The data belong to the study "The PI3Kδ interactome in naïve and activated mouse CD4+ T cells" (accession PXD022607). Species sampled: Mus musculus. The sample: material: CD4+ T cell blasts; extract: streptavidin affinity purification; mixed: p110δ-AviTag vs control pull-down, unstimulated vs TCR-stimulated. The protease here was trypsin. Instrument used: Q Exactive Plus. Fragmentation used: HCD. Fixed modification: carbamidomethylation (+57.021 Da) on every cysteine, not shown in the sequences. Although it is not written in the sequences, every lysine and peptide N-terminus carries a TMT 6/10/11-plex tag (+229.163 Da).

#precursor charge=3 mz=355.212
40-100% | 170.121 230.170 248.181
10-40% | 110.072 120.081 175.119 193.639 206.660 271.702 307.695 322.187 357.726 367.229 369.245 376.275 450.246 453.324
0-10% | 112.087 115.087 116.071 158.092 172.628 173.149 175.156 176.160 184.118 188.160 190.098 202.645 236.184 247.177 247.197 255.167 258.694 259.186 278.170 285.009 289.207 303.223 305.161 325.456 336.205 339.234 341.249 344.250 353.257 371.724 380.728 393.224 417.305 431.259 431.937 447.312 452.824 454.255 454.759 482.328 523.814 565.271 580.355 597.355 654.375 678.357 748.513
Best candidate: RLDGAFR (0.99)
Modifications: only the fixed ones | Calculated monoisotopic mass: 1062.6137 Da | Cleavages seen: 6 of 6 | Protein match: YTH domain-containing family protein 1 (Ythdf1, P59326) | Position in protein: 420-426 | Taxon: Mus musculus | Measured neutral mass: 1062.614 Da | Stretches of unproven order: none
Matched peaks: 112.09 -> imm R-NH3, 120.08 -> imm F, 158.09 -> y1-NH3, 175.12 -> y1, 193.64 -> b1(2+), 230.17 -> intact tag, 305.16 -> y2-NH3, 307.70 -> b3(2+), 322.19 -> y2, 336.21 -> b4(2+), 371.72 -> b5(2+), 393.22 -> y3, 450.25 -> y4, 482.33 -> b2-NH3, 565.27 -> y5, 597.36 -> b3-NH3, 654.38 -> b4-NH3, 678.36 -> y6